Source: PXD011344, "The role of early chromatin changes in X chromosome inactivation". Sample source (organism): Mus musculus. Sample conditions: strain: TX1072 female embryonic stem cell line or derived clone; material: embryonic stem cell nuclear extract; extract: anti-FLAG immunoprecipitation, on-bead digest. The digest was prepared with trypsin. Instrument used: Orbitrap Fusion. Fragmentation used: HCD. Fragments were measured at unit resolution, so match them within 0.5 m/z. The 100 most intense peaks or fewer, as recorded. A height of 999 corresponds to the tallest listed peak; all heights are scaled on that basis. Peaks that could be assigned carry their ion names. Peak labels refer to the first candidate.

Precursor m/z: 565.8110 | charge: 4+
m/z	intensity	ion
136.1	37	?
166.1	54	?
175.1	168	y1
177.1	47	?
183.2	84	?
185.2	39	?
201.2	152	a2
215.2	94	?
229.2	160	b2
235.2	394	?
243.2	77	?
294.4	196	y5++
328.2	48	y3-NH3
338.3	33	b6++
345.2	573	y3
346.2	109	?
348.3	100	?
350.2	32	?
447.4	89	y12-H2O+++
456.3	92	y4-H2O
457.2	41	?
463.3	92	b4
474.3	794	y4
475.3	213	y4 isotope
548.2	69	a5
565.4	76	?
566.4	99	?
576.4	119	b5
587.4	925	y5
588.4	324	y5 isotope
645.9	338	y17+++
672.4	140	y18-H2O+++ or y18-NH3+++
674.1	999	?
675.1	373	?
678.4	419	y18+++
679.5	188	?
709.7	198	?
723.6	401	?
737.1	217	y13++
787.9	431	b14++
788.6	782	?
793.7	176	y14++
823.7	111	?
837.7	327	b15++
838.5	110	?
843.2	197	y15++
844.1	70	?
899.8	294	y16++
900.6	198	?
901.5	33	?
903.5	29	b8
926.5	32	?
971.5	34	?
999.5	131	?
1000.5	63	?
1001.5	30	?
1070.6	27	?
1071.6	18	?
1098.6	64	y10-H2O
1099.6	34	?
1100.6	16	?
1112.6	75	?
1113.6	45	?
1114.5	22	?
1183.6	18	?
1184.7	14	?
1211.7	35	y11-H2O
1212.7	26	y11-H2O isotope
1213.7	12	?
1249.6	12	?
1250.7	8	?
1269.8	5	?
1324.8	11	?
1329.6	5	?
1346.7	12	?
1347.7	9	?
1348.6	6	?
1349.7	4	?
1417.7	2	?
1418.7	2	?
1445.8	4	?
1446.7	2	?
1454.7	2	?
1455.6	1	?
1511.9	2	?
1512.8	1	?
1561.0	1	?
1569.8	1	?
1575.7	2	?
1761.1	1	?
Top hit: LDPHLVLDQLRCNGVLEGIR [99%]
Molecular formula: C98H166N30O29S | Calculated mass: 2259.2158 Da | Error: -0.4 ppm | Measured neutral mass: 2259.215 Da | Stretches of unproven order: L1-D2, Q9-G14, G18-I19